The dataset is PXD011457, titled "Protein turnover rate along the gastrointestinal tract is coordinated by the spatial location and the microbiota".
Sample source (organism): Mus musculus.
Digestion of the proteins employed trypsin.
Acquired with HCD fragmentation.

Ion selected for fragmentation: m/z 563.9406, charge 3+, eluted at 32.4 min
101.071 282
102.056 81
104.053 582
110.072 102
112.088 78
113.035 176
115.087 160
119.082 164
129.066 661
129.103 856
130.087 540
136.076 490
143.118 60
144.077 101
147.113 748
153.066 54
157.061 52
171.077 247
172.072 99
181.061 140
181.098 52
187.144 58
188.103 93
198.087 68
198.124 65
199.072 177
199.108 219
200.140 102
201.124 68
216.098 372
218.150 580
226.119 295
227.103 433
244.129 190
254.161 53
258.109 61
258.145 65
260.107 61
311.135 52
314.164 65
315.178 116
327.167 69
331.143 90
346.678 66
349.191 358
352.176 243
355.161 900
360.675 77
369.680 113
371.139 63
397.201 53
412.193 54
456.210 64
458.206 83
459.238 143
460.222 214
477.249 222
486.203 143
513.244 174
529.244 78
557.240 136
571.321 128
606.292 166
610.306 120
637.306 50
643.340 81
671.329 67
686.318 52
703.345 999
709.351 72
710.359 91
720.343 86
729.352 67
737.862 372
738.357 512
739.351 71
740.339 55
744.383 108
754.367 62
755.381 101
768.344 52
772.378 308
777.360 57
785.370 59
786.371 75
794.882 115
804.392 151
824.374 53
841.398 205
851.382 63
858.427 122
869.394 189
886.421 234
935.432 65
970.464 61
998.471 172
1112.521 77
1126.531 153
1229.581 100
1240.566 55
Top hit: TNGTRPQMTPEQMAK
Confidence in the match: confident, 99%
Alternative assignments: n/a
Mods: none; Molecular formula: C68H116N22O24S2; Mass error: +1.5 ppm; Explained intensity: 69%; Stretches of unproven order: T4-P6
Peak assignments:
y1 +K: 147.113
y2 +A: 218.150
y3 +M: 349.191
y4 +Q: 477.249
y5 +E: 606.292
y6 +P: 703.345
y6²⁺: 352.176
y7 +T: 804.392
y8 +M: 935.432
y12²⁺: 709.351
y13²⁺ +G: 737.862
y14²⁺ +N: 794.882
b2 +TN: 216.098
b6²⁺: 314.164
b7 +Q: 755.381
b8 +M: 886.421
y1-H2O: 129.103
y1-NH3: 130.087
y2-H2O: 200.140
y2-NH3: 201.124
y4-H2O: 459.238
y4-NH3: 460.222
y6-NH3: 686.318
y13-NH3²⁺: 729.352
b2-H2O: 198.087
b2-NH3: 199.072
b5-NH3: 513.244
b7-NH3: 738.357
b7-NH3²⁺: 369.680
b8-NH3: 869.394
a2: 188.103
a8: 858.427
int NG-CO: 144.077
int NG: 172.072
int TP-H2O: 181.098
int PQ-CO: 198.124
int TP: 199.108
int PQ: 226.119
int PE: 227.103
int RP: 254.161
int EQ: 258.109
int QM: 260.107
int GTR: 315.178
int QMA: 331.143
int PEQ: 355.161
int TPEQ: 456.210
int PQMT: 458.206
int PEQM: 486.203
int PEQMA: 557.240
Imm-Q: 101.071
Imm-E: 102.056
Imm-M: 104.053
Imm-R-NH3: 112.088